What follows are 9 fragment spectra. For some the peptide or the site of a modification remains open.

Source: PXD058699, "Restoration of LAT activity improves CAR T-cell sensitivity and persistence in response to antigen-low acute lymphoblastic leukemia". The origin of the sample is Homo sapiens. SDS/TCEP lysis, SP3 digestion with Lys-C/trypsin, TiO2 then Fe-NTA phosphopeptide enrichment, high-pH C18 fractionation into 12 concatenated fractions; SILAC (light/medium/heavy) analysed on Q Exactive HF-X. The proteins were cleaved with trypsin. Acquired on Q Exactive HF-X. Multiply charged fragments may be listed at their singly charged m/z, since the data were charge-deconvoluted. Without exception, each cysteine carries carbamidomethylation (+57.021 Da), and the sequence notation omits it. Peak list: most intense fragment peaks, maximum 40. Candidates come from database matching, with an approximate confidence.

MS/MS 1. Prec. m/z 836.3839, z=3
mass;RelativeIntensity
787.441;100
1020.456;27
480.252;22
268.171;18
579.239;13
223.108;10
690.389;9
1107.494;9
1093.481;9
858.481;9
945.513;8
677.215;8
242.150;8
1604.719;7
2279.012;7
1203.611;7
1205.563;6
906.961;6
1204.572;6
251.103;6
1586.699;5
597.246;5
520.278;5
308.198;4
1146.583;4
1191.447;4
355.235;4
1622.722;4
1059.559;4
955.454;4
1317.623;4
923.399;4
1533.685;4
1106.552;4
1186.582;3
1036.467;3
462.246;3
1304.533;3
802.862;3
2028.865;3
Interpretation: S(+79.97)R(+6.02)S(+79.97)PTPPSSAGLGSNSAPPIPDSR(+6.02)
Probability: 55%
Other possibilities: SR(+6.02)S(+79.97)PT(+79.97)PPSSAGLGSNSAPPIPDSR(+6.02) (prob. 35%); S(+79.97)R(+6.02)SPT(+79.97)PPSSAGLGSNSAPPIPDSR(+6.02) (prob. 10%)
Too few site-determining ions to place the modification firmly.
Ions assigned (first sequence):
242.15 int(AGL)
268.17 y2
308.20 int(PPI)
462.25 y4-H2O
480.25 y4
520.28 int(PPIPD)
597.25 b5-H3PO4
677.22 b5-H2O
690.39 y6
787.44 y7
858.48 y8
906.96 y19++
945.51 y9
1036.47 b10-H3PO4
1059.56 y10
1093.48 b11-H3PO4
1146.58 y11
1186.58 y12-NH3
1191.45 b11
1203.61 y12
1304.53 b12
1622.72 b17-H3PO4

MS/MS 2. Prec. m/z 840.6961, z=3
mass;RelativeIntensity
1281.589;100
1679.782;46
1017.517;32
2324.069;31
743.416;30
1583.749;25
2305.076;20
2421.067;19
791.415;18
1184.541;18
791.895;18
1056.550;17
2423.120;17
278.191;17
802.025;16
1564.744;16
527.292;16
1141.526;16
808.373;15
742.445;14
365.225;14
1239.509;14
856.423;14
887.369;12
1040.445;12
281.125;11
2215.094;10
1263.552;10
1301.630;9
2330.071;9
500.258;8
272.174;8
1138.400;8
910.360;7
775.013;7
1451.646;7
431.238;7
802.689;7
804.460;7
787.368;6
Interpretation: R(+6.02)VYELHGSS(+79.97)PAVSSEECT(+79.97)PSR(+6.02)
Probability: 45%
Other possibilities: R(+6.02)VYELHGSS(+79.97)PAVSS(+79.97)EECTPSR(+6.02) (prob. 10%); R(+6.02)VYELHGS(+79.97)SPAVSSEECT(+79.97)PSR(+6.02) (prob. 10%); R(+6.02)VYELHGSS(+79.97)PAVS(+79.97)SEECTPSR(+6.02) (prob. 10%); other (prob. 25%)
Too few site-determining ions to place the modification firmly.
Ions assigned (first sequence):
365.23 y3
431.24 b7++
804.46 b6
1017.52 b9-H3PO4
1040.45 y9-H3PO4
1138.40 y9

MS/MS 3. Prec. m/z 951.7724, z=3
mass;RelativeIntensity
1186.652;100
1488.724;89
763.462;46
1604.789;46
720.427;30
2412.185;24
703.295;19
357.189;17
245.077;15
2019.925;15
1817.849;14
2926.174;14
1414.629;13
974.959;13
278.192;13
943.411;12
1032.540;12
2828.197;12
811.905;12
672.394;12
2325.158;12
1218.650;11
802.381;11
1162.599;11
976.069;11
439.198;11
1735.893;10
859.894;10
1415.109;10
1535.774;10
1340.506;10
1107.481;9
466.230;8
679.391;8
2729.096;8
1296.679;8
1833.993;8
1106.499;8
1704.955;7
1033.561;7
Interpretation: EDVSNFDDEFTSEAPILT(+79.97)PPR(+6.02)EPR(+6.02)
Probability: 60%
Other possibilities: EDVSNFDDEFTS(+79.97)EAPILTPPR(+6.02)EPR(+6.02) (prob. 15%); EDVSNFDDEFT(+79.97)SEAPILTPPR(+6.02)EPR(+6.02) (prob. 10%)
Too few site-determining ions to place the modification firmly.
Ions assigned (first sequence):
245.08 b2
278.19 y2
763.46 y6
1032.54 y18-H3PO4++
1704.96 y15-H3PO4
1833.99 y16-H3PO4
2325.16 y20-H3PO4
2412.19 y21-H3PO4

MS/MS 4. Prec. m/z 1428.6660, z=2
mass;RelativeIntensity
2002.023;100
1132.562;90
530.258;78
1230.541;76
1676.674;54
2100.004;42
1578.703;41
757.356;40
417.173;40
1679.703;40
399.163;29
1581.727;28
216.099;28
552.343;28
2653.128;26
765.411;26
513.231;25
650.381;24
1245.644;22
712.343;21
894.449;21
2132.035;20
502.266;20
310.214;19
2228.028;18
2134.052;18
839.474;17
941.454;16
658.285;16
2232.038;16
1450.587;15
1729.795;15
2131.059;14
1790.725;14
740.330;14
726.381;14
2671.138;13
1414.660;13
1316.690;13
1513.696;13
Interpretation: WVEENVPSSVTDVALPALLDS(+79.97)DEER(+6.02)
Probability: 90%
Other possibilities: nothing close
Ions assigned:
658.29 b5
740.33 b6-NH3
757.36 b6
941.45 b8
1132.56 y10-H3PO4
1230.54 y10
1245.64 y11-H3PO4
1316.69 y12-H3PO4
1414.66 y12
1513.70 b14
1729.80 y15
2002.02 y19-H3PO4
2100.00 y19

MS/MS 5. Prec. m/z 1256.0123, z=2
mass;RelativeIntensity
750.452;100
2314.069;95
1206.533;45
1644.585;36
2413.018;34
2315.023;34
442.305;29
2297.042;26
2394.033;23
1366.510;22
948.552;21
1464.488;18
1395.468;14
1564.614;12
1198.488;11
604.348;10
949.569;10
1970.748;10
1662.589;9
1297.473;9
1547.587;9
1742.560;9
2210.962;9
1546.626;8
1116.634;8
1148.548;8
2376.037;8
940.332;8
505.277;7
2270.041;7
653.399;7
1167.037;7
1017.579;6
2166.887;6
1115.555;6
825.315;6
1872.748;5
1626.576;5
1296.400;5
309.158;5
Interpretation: S(+79.97)NSQSDSHDEEVS(+79.97)PTPPNPVVK selected as M+1
Probability: 40%
Other possibilities: SNS(+79.97)QSDSHDEEVS(+79.97)PTPPNPVVK selected as M+1 (prob. 20%); SNSQSDS(+79.97)HDEEVS(+79.97)PTPPNPVVK selected as M+1 (prob. 10%); SNSQS(+79.97)DSHDEEVS(+79.97)PTPPNPVVK selected as M+1 (prob. 10%)
Too few site-determining ions to place the modification firmly.
Ions assigned (first sequence):
309.16 int(PPN)
442.31 y4
505.28 int(PPNPV)
604.35 int(PPNPVV)
653.40 y6
750.45 y7
825.32 b8-H3PO4
940.33 b9-H3PO4
948.55 y9
1017.58 y10-H3PO4
1115.56 y10
1116.63 y11-H3PO4
1206.53 precursor-H3PO4++
1296.40 b11
1395.47 b12
1464.49 b13-H3PO4
1662.59 b15-H3PO4
1742.56 b15-H2O
1970.75 b18-H3PO4
2166.89 b20-H3PO4
2210.96 y20-H2O

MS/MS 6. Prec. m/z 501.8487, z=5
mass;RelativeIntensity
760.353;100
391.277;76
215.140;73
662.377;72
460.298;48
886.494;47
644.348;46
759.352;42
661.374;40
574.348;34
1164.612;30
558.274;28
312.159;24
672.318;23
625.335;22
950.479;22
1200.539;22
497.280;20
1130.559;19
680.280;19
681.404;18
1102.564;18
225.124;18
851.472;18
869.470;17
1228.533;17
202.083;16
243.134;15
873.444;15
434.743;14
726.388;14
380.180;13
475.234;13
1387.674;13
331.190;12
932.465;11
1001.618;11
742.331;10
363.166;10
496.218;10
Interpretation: DR(+6.02)QS(+79.97)PLHGNHITISHTQATGSR(+6.02)
Probability: 90%
Other possibilities: nothing close
Ions assigned:
475.23 b4-H3PO4
497.28 y5
625.34 y6
726.39 y7
932.47 y9-H2O
950.48 y9
1130.56 b10-H3PO4
1164.61 y11
1200.54 a10
1228.53 b10

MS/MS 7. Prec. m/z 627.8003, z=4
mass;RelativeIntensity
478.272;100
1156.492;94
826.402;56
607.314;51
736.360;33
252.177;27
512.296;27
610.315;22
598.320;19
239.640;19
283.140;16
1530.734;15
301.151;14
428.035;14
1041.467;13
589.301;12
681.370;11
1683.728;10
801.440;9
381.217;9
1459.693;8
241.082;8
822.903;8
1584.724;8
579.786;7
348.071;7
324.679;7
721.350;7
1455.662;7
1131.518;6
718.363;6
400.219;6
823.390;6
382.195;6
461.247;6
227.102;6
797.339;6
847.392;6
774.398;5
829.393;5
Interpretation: ATQVGEK(+4.03)T(+79.97)PK(+4.03)DESANQEEPEAR(+6.02)
Probability: 85%
Other possibilities: ATQVGEK(+4.03)TPK(+4.03)DES(+79.97)ANQEEPEAR(+6.02) (prob. 10%)
Too few site-determining ions to place the modification firmly.
Ions assigned (first sequence):
227.10 int(EP)
239.64 y4++
252.18 y2
283.14 b3-H2O
301.15 b3
381.22 y3
400.22 b4
461.25 y4-NH3
478.27 y4
589.30 y5-H2O
607.31 y5
721.35 b13-H2O++
736.36 y6
801.44 b8-H3PO4
847.39 y7-NH3
1459.69 b13
1530.73 b14

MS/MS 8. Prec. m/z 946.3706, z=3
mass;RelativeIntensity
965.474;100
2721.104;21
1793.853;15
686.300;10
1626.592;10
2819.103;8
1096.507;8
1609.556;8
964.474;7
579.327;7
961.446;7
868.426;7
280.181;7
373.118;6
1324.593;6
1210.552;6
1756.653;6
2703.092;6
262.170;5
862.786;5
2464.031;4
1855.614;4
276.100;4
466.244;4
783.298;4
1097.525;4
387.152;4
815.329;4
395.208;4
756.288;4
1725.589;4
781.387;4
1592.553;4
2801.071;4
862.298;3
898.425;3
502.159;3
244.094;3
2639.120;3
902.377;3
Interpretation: QM(+15.99)NENS(+79.97)VTHCSENNMPSSDLADEK(+4.03)
Probability: 55%
Other possibilities: QM(+15.99)NENSVT(+79.97)HCSENNMPSSDLADEK(+4.03) (prob. 25%); QM(+15.99)NENSVTHCS(+79.97)ENNMPSSDLADEK(+4.03) (prob. 20%)
Too few site-determining ions to place the modification firmly.
Ions assigned (first sequence):
244.09 int(NE)
262.17 y2-H2O
276.10 b2
280.18 y2
373.12 b3-NH3
387.15 int(PSSD)
395.21 y3
466.24 y4
502.16 b4-NH3
579.33 y5
781.39 y7
862.30 b14-H2O++
862.79 b14-NH3++
868.43 y8
902.38 b8-H3PO4
965.47 y9
1096.51 y10
1210.55 y11
1324.59 y12
1609.56 b13-H2O
1855.61 b15-NH3
2464.03 y22-H3PO4

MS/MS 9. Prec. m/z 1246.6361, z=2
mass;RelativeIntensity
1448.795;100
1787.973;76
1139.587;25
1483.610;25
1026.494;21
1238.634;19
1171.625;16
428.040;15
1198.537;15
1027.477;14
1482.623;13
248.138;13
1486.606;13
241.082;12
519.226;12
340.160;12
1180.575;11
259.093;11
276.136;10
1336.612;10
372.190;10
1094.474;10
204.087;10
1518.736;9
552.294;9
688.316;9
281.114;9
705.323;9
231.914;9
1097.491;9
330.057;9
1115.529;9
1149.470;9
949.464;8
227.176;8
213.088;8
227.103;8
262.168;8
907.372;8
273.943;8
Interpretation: QFIDSNPNQPLVILEMESGASAK(+4.03)
Probability: 60%
Other possibilities: other (prob. 40%)
Ions assigned:
227.18 int(IL)
248.14 a2
276.14 b2
340.16 int(PNQ)
372.19 b3-NH3
705.32 b6
1026.49 y10
1139.59 y11
1448.80 y14
1787.97 y17